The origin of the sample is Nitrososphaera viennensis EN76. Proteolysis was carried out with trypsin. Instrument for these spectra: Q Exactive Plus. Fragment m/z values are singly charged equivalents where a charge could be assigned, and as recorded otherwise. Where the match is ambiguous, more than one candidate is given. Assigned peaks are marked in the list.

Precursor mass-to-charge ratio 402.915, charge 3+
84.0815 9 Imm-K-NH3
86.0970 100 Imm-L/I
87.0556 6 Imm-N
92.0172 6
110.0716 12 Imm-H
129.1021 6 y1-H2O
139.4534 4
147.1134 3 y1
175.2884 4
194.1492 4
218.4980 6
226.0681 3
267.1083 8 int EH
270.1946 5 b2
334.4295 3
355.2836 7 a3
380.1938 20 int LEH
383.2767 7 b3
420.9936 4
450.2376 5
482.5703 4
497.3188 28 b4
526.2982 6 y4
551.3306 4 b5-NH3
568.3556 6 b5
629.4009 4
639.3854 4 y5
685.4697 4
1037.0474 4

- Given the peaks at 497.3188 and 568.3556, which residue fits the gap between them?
  gap=71.0368; residue=alanine (A); residue mass=71.0371

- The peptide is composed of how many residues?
  Residue count: 10.

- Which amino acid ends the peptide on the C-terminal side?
  Lysine (K)

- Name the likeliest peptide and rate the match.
  RLINALEHLK
Estimated probability: 0.99

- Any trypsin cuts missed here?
  Count: 1. Location: after R1.